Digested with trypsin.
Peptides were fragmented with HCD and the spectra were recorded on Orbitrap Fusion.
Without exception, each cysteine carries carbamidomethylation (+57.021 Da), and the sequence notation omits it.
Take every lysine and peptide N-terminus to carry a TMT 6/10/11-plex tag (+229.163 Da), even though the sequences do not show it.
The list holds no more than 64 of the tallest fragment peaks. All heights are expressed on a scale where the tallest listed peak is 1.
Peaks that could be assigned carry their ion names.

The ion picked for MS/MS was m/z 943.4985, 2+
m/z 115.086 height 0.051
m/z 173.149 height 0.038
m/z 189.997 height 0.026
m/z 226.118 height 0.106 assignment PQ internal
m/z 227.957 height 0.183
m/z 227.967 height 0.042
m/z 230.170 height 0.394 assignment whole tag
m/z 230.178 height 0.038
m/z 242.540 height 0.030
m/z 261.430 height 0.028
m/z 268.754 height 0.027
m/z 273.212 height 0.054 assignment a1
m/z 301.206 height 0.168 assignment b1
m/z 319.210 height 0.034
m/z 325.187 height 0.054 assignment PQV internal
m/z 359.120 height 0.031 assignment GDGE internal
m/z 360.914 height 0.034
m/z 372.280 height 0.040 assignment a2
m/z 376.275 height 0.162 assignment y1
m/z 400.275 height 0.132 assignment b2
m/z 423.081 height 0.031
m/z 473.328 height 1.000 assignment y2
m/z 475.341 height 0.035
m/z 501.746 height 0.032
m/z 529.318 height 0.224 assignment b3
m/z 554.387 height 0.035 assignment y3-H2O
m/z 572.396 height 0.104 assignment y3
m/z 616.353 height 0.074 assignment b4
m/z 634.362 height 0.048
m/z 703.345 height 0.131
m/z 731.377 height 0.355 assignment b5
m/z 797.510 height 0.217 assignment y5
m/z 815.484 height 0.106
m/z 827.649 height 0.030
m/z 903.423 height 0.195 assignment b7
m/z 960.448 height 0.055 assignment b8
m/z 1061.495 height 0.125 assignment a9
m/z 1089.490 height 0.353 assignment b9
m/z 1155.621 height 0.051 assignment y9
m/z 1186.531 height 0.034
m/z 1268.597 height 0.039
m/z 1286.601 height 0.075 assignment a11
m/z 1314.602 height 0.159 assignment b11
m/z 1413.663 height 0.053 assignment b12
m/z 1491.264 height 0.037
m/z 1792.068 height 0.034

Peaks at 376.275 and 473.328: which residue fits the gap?
The residue matching the gap of 97.053 is proline (P), residue mass 97.053.

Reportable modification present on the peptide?
Yes (deamidation on N5).

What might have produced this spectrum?
AVESN[Deamidated]GDGEPQVPK (very high, 99%)

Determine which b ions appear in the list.
b1, b2, b3, b4, b5, b7, b8, b9, b11 and b12.

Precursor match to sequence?
Computed m/z 943.4990, giving -0.5 ppm error.

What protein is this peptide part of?
Chromosomal protein D1 (D1, P22058), residues 183 to 196.